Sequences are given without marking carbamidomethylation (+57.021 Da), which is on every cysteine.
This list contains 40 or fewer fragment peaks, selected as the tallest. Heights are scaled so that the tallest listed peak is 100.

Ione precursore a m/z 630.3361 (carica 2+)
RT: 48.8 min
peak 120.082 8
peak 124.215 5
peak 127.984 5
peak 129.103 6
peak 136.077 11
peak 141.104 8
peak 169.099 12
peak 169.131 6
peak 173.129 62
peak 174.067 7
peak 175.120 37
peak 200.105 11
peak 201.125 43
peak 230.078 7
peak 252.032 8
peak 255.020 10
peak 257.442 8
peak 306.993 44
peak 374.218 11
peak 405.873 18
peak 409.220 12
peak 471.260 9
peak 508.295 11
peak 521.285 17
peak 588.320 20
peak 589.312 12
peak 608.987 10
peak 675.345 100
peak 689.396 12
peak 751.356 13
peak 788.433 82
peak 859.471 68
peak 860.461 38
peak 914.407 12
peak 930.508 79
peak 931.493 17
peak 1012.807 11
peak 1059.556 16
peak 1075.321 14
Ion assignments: y1+ (175.120) | y5+ (588.320) | y6+ (675.345) | y7+ (788.433) | y8+ (859.471) | y9+ (930.508) | y10+ (1059.556) | b2+ (201.125) | a2+ (173.129)
Best hit: SLQ(deam)AALSGNLER [98%]
PTMs: deamidation on Q3 | Molecular formula: C52H90N16O20 | Theoretical neutral mass: 1258.6517 Da | Precursor mass error: +4.7 ppm | Matched intensity: 57% | Bond coverage: 7 of 11 | Taxon: Homo sapiens | Order not fixed by the main ion series: S1-L2, G8-E11

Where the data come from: This sample is of Homo sapiens origin. Enzymatic digestion was performed using trypsin. Precursor fragmentation: HCD.